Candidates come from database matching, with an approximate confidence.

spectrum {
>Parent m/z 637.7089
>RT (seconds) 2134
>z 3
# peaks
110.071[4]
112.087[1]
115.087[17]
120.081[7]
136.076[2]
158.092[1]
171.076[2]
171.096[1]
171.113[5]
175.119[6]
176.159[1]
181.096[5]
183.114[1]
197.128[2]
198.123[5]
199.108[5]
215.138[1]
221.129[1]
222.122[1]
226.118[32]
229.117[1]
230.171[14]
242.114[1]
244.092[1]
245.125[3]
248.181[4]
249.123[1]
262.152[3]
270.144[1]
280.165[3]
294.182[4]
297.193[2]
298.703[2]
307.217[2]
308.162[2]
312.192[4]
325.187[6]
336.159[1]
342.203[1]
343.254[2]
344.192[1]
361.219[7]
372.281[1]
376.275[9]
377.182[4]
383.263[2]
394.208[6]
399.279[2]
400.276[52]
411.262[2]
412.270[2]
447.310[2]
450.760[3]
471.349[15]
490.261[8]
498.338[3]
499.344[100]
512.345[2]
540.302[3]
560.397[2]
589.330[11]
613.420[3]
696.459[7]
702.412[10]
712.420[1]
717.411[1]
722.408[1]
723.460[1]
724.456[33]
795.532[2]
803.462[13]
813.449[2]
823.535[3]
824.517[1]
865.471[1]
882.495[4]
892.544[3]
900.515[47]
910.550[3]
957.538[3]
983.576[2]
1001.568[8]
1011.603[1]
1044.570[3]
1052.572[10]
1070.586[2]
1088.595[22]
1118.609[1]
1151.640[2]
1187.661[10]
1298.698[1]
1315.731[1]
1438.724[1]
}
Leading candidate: [TMT6plex]-K[Acetyl]VPQVSTPTLVEVSR (highly likely, 90%)
Modifications: a TMT 6/10/11-plex tag on the N-terminus and acetylation on K1 | Chemical formula: C82[13C]4H148N21[15N]O26 | Calculated monoisotopic mass: 1910.1040 Da | Error: +0.5 ppm | Bonds covered: 14 of 14 | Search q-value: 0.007 | Neutral mass: 1910.105 Da | Order not fixed by the main ion series: none
Peak labels:
175.119	y1
262.152	y2
361.219	y3
490.261	y4
589.330	y5
702.412	y6
803.462	y7
900.515	y8
450.760	y8^2
1001.568	y9
1088.595	y10
1187.661	y11
1315.731	y12
400.276	b1
499.344	b2
298.703	b3^2
724.456	b4
412.270	b5^2
910.550	b6
1011.603	b7
158.092	y1-17
245.125	y2-17
344.192	y3-17
1070.586	y10-18
1298.698	y12-17
892.544	b6-18
372.281	a1
471.349	a2
696.459	a4
171.113	internal TP-28
181.096	internal TP-18
197.128	internal VP
198.123	internal PQ-28
199.108	internal TP
215.138	internal TL
226.118	internal PQ
229.117	internal VE
294.182	internal PTL-18
312.192	internal PTL
325.187	internal VPQ
342.203	internal LVE
411.262	internal PTLV
540.302	internal PTLVE
112.087	immonium R-17
230.171	cleaved tag

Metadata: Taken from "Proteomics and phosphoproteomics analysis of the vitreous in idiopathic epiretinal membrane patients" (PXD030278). The sample under study is from Homo sapiens. Recorded for this sample: material: vitreous humor. Proteolytic enzyme: trypsin. The instrument in this experiment was Orbitrap Exploris 480; ions were fragmented by HCD.